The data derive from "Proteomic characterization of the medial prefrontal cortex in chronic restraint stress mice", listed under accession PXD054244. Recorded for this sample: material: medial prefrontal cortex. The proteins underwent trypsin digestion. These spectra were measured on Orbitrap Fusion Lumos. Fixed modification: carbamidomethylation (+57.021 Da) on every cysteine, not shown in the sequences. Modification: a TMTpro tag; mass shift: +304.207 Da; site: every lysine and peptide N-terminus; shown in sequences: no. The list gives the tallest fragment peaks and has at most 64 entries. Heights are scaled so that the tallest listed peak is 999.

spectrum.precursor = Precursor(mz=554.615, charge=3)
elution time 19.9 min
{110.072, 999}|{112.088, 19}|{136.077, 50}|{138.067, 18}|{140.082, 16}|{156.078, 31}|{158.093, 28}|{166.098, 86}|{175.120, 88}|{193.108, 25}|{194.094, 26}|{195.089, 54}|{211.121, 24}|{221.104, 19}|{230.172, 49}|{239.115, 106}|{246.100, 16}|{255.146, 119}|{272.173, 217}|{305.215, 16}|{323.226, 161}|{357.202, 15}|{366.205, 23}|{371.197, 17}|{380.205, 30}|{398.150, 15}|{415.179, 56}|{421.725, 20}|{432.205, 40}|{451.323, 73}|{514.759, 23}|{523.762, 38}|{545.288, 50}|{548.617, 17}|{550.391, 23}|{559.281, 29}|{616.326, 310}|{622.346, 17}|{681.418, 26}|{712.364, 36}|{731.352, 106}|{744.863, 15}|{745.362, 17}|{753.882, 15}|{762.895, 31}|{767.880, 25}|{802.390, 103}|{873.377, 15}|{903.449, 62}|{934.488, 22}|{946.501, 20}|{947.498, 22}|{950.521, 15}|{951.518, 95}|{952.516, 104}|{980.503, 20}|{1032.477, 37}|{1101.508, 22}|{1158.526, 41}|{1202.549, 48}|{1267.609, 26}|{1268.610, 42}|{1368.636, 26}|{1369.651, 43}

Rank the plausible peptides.
HTSETADALCPR
Confidence: 99%

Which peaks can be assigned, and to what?
y1	175.120
y2	272.173
y3	432.205
y4	545.288
y5	616.326
y6	731.352
y7	802.390
y8	903.449
y9	1032.477
b4²⁺	380.205
b7²⁺	523.762
b8²⁺	559.281
y1-NH3	158.093
y2-NH3	255.146
y3-NH3	415.179
y10-H2O	1101.508
y11-H2O	1202.549
b4-H2O²⁺	371.197
b5-H2O²⁺	421.725
b7-H2O²⁺	514.759
precursor-H2O³⁺	548.617
immonium H	110.072
immonium R-NH3	112.088
cleaved tag	305.215